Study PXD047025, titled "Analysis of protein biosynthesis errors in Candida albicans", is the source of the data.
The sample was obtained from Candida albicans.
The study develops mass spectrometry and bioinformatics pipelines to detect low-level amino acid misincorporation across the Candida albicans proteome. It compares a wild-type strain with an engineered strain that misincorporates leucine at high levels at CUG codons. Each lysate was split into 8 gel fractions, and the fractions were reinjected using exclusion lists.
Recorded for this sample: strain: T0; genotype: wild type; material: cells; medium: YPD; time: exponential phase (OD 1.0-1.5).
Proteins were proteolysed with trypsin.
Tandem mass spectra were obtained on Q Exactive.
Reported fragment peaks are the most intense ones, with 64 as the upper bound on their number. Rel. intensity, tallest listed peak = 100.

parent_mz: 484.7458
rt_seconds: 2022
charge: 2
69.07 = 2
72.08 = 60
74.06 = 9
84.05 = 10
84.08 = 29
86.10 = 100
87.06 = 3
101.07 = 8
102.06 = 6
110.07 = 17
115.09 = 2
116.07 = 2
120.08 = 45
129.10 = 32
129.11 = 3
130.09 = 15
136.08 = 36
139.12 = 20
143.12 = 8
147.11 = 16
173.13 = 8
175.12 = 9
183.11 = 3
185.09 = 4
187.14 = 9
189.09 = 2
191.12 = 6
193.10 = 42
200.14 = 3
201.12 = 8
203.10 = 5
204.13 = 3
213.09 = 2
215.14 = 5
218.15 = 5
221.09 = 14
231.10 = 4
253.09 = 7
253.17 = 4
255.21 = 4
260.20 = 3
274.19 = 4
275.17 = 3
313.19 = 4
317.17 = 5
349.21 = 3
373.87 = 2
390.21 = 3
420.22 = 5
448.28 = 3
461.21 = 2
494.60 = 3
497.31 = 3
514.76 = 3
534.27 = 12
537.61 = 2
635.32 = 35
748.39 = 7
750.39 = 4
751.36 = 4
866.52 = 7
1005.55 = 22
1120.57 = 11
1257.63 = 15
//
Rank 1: GYITGSGWK (prob. 99%)
Modifications: none
Calculated monoisotopic mass: 967.4763 Da
Precursor error: +0.7 ppm
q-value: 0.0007
Precursor neutral mass: 967.477 Da
Labelled peaks:
  86.10 imm(L/I)
  193.10 a2
  136.08 imm(Y)
  635.32 y6
  129.10 y1-H2O
  84.08 imm(K-NH3)
  147.11 y1
  130.09 y1-NH3
  221.09 b2
  534.27 y5
  74.06 imm(T)
  748.39 y7
  390.21 y3